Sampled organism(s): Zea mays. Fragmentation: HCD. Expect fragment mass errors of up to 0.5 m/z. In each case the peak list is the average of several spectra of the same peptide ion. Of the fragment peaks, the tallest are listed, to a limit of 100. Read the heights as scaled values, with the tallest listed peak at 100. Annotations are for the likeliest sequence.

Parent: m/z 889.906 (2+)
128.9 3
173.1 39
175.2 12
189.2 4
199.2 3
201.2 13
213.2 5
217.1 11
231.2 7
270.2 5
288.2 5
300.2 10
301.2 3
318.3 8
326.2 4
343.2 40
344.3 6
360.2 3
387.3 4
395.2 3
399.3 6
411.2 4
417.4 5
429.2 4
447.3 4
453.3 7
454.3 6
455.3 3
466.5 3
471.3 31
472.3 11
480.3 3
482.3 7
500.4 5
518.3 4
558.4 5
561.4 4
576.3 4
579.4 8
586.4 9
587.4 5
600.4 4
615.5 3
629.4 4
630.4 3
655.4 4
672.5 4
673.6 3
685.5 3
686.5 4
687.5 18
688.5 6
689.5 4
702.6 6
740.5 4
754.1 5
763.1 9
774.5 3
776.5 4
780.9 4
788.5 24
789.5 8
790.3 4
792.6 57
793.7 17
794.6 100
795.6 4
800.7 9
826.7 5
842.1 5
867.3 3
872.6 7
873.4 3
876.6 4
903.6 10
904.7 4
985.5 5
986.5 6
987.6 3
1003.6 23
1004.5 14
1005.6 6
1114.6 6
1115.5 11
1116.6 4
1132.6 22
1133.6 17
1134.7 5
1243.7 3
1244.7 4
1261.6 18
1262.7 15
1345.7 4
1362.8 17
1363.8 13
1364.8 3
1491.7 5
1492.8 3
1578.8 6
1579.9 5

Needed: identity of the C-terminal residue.
Arginine, R.

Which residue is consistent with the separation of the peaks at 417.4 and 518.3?
Spacing 100.9 -> threonine (T), residue mass 101.0.

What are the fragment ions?
343.2: y3, 173.1: a2, 471.3: y4, 788.5: y7, 1003.6: y9, 1132.6: y10, 1261.6: y11, 687.5: y6, 1133.6: y10 iso1, 1362.8: y12, 1262.7: y11 iso1, 1004.5: y9 iso1, 201.2: b2, 1363.8: y12 iso1, 175.2: y1, 472.3: y4 iso1, 1115.5: y10-NH3, 586.4: y5, 789.5: y7 iso1, 453.3: y4-H2O, 1114.6: y10-H2O, 1578.8: y14, 399.3: b4-H2O, 986.5: y9-NH3, 688.5: y6 iso1, 270.2: b3-H2O, 288.2: b3, 500.4: b5-H2O, 1579.9: y14 iso1, 1491.7: y13, 417.4: b4, 985.5: y9-H2O, 776.5: b7, 1345.7: y12-NH3, 1244.7: y11-NH3, 629.4: b6-H2O, 326.2: y3-NH3, 1116.6: y10-NH3 iso1, 518.3: b5, 1492.8: y13 iso1, 987.6: y9-NH3 iso1, 1243.7: y11-H2O

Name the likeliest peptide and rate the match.
1) SISETEENTTTDQPAR, confident, 99%

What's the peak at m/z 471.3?
mz=471.3; ion=y4; description=the last 4 residues (QPAR), charge 1+

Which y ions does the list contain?
y1, y3, y4, y5, y6, y7, y9, y10, y11, y12, y13 and y14.